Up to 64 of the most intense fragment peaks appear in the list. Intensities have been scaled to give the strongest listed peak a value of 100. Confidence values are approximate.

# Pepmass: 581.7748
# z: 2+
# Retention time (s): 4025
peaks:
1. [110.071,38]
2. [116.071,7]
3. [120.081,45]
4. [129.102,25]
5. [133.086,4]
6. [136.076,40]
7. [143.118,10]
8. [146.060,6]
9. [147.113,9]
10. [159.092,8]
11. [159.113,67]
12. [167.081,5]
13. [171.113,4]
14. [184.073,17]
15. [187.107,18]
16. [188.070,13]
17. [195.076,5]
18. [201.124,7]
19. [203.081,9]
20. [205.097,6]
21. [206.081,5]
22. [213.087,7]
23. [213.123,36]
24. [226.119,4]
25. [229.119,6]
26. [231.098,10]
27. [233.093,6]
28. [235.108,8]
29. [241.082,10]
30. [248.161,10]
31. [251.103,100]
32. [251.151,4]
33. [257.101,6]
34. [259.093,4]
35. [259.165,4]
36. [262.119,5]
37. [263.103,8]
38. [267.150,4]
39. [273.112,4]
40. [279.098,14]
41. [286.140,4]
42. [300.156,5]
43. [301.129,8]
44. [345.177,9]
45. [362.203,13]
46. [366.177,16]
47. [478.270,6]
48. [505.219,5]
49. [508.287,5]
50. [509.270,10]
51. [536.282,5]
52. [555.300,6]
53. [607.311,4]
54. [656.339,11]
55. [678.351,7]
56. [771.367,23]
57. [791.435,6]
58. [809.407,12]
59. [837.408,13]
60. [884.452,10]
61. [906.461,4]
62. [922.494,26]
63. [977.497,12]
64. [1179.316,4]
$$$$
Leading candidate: DYIDFFNTK, probability 0.99
Modified residues: none; Calculated mass: 1161.5342 Da; Mass error: +0.7 ppm; Source protein: Zinc finger SWIM domain-containing protein 3 (ZSWIM3, Q96MP5); Protein positions: 421-429; Organism: Homo sapiens
Peak assignments:
147.113	y1
248.161	y2
362.203	y3
509.270	y4
656.339	y5
771.367	y6
884.452	y7
279.098	b2
129.102	y1-H2O
345.177	y3-NH3
251.103	a2
120.081	imm. F
136.076	imm. Y

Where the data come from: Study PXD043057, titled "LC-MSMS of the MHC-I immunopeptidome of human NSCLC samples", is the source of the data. Species sampled: Homo sapiens. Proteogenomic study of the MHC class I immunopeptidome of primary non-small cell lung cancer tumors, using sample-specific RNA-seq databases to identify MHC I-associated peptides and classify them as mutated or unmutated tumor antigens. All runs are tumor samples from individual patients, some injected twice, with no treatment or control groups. Recorded for this sample: material: lung tumor tissue; clinical group: non-small cell lung carcinoma; extract: MHC class I immunoprecipitation (W6/32), eluted peptides. Peptides analyzed as is, no protease digest. MS used: orbitrap.